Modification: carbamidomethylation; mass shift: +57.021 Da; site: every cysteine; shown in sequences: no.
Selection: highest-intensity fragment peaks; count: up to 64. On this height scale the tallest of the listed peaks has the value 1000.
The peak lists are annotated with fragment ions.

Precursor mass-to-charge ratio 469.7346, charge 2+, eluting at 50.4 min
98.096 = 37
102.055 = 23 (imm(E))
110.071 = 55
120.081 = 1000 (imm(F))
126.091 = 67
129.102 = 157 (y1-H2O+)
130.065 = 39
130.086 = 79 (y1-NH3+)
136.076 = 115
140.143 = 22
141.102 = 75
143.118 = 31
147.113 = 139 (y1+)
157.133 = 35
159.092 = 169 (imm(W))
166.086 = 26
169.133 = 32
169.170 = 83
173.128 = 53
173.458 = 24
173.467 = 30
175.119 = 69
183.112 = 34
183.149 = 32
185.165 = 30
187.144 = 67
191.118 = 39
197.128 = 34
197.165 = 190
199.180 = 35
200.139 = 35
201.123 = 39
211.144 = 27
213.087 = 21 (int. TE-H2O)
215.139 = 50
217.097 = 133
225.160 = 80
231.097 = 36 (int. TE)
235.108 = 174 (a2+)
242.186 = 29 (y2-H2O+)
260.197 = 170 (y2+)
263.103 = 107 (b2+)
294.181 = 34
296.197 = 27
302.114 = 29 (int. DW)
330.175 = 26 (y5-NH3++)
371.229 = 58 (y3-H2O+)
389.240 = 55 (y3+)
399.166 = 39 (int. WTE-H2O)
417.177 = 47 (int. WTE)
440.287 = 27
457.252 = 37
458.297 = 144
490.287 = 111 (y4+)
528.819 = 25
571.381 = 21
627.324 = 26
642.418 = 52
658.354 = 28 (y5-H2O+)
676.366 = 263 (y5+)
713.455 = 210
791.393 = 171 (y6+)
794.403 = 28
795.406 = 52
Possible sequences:
  FDWTELK - 99%
Modified residues: none
Chemical formula: C45H63N9O13
Monoisotopic mass: 937.4545 Da
Precursor error: +0.1 ppm
Backbone bonds with an ion: 6 of 6
Stretches of unproven order: none

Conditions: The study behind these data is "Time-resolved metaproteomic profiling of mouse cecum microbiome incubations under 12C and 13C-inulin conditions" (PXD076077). The protease here was trypsin. Spectra from Orbitrap Fusion, fragmentation method HCD.